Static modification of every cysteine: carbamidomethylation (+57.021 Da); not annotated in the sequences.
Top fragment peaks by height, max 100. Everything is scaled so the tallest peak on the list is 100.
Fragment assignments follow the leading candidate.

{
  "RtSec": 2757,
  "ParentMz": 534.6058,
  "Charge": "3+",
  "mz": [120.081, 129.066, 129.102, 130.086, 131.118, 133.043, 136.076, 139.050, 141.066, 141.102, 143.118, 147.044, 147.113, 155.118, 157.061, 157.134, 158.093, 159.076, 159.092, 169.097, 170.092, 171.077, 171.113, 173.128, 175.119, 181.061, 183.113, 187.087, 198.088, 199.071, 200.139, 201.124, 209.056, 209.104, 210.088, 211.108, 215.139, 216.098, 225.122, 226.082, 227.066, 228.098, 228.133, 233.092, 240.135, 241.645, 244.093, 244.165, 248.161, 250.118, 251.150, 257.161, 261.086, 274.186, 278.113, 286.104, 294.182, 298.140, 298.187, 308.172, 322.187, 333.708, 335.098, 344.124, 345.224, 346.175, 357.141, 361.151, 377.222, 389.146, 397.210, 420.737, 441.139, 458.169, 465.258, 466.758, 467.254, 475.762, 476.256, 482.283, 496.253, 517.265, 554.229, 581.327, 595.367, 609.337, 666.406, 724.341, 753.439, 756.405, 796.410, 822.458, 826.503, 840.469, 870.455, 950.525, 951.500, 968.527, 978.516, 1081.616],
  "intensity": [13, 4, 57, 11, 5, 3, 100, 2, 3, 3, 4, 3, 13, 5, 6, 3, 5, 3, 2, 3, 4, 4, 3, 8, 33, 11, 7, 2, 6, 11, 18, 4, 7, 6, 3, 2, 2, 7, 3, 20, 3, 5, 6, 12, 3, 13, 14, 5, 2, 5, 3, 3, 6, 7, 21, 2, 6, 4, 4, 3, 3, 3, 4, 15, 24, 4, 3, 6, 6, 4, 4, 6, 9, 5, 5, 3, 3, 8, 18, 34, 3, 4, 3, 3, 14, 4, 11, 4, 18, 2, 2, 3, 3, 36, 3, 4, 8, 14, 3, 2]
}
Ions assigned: y1 +R (175.119); y2 +V (274.186); y3 +A (345.224); y4 +H (482.283); y4++ (241.645); y5 +L (595.367); y5++ (298.187); y6 +A (666.406); y6++ (333.708); y7 +S (753.439); y7++ (377.222); y8 +S (840.469); y8++ (420.737); y9 +Q (968.527); y10 +I (1081.616); b2 +EN (244.093); y1-NH3 (158.093); y2-NH3 (257.161); y4-NH3 (465.258); y8-H2O (822.458); y9-H2O (950.525); y9-NH3 (951.500); y9-H2O++ (475.762); y9-NH3++ (476.256); b2-H2O (226.082); b2-NH3 (227.066); b3-H2O (389.146); a2 (216.098); internal SA-H2O (141.066); internal AV-CO (143.118); internal SA (159.076); internal AV (171.113); internal NI-CO (200.139); internal HA (209.104); internal NI (228.133); internal NY-CO (250.118); internal LH (251.150); internal NY (278.113); internal HAV (308.172); internal ALH (322.187); imm(Y) (136.076)
Rank 1: ENYNIQSSALHAVR
Est. probability: 99%
Modified residues: none
Precursor mass error: -0.1 ppm
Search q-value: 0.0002
Protein: Uncharacterized protein (TDE_2048, Q73L18)
Residues: 32-45
Measured neutral mass: 1600.796 Da
Order not shown by the fragments: E1-N2, Y3-N4

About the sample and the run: The sample material stems from Treponema denticola ATCC 35405. Sample conditions: strain: ATCC 35405. Protease used: trypsin. Which instrument? Q Exactive.